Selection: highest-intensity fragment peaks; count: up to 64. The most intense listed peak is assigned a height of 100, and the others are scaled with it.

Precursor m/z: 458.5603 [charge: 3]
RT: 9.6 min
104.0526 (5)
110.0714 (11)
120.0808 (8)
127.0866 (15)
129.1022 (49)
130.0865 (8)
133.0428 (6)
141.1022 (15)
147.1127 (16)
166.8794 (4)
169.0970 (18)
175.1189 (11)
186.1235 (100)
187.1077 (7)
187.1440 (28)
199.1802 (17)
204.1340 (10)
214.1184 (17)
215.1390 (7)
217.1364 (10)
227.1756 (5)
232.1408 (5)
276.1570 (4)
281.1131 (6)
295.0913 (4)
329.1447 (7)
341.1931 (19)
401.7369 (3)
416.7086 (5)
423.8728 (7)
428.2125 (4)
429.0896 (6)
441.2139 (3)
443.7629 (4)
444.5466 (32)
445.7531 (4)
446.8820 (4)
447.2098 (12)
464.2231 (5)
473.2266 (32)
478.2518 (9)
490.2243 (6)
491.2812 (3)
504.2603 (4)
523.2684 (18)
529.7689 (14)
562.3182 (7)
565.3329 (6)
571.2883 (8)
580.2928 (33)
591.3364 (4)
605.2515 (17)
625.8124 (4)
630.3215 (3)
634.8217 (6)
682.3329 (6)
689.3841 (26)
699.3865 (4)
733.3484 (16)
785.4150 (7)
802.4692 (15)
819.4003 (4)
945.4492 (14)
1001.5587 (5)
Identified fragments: y1 at 147.1127, y2 at 204.1340, y3 at 341.1931, y4 at 478.2518, y5 at 591.3364, y7 at 785.4150, y8 at 945.4492, y8^2+ at 473.2266, y9^2+ at 529.7689, y10^2+ at 580.2928, b2 at 214.1184, y1-18 at 129.1022, y1-17 at 130.0865, y2-17 at 187.1077, y10-18^2+ at 571.2883, a2 at 186.1235, TL-28 internal at 187.1440, TL internal at 215.1390, immonium H at 110.0714, immonium C(cam) at 133.0428
Candidate sequences:
1) NVTLC(+57.02)GHLHHGK via the M+1 peak 75%
2) N(+0.98)VTLC(+57.02)GHLHHGK 15%
The 1 Da shift has two readings: isotope or deamidation.
Species: Homo sapiens

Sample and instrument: The specimen is from Homo sapiens. Experimental condition: clinical group: histologically normal; time: fetal; material: ovary; extract: basic reversed-phase peptide fractionation; method: basic reversed-phase fractionation, LTQ Orbitrap Velos; fraction: 06. The proteins had been digested by trypsin. Which fragmentation method? HCD.